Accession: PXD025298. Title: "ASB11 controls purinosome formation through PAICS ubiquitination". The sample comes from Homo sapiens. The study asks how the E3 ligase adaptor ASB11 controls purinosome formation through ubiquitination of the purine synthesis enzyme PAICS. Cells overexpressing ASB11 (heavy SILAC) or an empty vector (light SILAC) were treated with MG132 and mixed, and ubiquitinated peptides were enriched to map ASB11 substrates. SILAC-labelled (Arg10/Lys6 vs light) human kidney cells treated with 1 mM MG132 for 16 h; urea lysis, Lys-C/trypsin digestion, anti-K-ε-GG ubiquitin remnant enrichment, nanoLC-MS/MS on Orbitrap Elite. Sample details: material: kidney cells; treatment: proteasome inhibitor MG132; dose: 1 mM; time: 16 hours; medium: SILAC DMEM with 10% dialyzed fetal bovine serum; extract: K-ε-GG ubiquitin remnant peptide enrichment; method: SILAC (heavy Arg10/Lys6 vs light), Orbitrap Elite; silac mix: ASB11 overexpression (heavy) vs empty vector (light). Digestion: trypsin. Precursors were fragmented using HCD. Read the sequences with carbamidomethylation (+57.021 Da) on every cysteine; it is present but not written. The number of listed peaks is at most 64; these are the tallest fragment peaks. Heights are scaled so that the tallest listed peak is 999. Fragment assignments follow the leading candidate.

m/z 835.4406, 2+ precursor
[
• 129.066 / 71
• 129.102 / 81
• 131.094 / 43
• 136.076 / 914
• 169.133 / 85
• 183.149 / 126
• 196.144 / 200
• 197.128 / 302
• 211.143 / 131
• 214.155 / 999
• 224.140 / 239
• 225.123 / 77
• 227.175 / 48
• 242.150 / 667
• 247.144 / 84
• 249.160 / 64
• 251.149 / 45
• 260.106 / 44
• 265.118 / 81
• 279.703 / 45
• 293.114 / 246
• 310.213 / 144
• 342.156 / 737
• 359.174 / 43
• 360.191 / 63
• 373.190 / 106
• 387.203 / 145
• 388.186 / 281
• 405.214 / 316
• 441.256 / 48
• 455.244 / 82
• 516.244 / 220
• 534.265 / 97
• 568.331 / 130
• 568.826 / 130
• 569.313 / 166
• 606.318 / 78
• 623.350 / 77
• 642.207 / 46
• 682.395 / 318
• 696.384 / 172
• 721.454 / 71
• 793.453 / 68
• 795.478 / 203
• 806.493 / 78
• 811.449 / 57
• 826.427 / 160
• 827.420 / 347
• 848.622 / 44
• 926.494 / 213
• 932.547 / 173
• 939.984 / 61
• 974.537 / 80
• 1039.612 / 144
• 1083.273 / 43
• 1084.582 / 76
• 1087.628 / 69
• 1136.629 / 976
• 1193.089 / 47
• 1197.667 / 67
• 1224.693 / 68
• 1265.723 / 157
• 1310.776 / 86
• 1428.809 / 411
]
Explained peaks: 342.16 = y2, 455.24 = y3, 568.33 = y4, 696.38 = y5, 827.42 = y6, 926.49 = y7, 1039.61 = y8, 1136.63 = y9, 568.83 = y9(2+), 242.15 = b2, 405.21 = b3, 534.27 = b4, 974.54 = b8, 224.14 = b2-H2O, 225.12 = b2-NH3, 387.20 = b3-H2O, 388.19 = b3-NH3, 516.24 = b4-H2O, 1084.58 = b9-H2O, 1197.67 = b10-H2O, 214.16 = a2, 826.43 = precursor-H2O(2+), 183.15 = PL-CO internal, 211.14 = PL internal, 227.18 = LI internal, 251.15 = IH internal, 260.11 = MQ internal, 265.12 = YE-CO internal, 293.11 = YE internal, 310.21 = PLV internal, 359.17 = VMQ internal, 373.19 = MQL internal, 441.26 = PLVM internal, 569.31 = PLVMQ internal, 682.40 = PLVMQL internal, 136.08 = Y immonium
Possible identities:
1) QLYEPLVMQLIHW	firm, 99%
Molecular formula: C80H120N18O19S
Theoretical neutral mass: 1668.8698 Da
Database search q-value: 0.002
Protein's organism: Homo sapiens
Precursor neutral mass: 1668.867 Da
Termini: one end was not made by the enzyme